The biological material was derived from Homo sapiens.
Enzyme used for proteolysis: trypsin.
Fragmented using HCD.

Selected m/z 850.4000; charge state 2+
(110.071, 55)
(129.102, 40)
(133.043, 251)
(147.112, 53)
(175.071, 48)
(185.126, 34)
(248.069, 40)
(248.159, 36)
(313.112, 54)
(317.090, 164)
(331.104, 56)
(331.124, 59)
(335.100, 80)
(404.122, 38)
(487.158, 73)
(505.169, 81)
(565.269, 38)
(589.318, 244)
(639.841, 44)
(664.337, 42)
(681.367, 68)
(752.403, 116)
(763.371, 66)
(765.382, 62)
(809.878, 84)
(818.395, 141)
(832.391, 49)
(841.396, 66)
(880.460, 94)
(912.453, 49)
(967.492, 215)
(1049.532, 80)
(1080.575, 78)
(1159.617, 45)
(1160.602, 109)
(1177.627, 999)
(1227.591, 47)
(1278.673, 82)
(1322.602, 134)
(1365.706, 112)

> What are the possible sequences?
SSC(+57.02)STPLSQANRYTK 99%

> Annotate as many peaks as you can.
{"129.102": "y1-18", "133.043": "C(cam) immonium", "147.112": "y1", "175.071": "b2", "248.069": "int SC(+57.02)", "248.159": "y2", "317.090": "b3-18", "335.100": "b3", "404.122": "b4-18", "505.169": "b5-18", "589.318": "y10^2", "639.841": "y11^2", "664.337": "y5-17", "681.367": "y5", "752.403": "y6", "763.371": "y13^2", "841.396": "prec-18^2", "880.460": "y7", "967.492": "y8", "1080.575": "y9", "1159.617": "y10-18", "1160.602": "y10-17", "1177.627": "y10", "1278.673": "y11", "1365.706": "y12"}

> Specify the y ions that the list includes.
y1, y2, y5, y6, y7, y8, y9, y10, y11, y12 and y13.

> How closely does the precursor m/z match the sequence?
Error in ppm: -8.3 (calculated m/z 850.4070).

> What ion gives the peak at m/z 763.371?
mz=763.371; ion=y13^2; description=the last 13 residues (CSTPLSQANRYTK), charge 2+

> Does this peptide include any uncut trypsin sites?
Yes; the enzyme missed 1, after R12.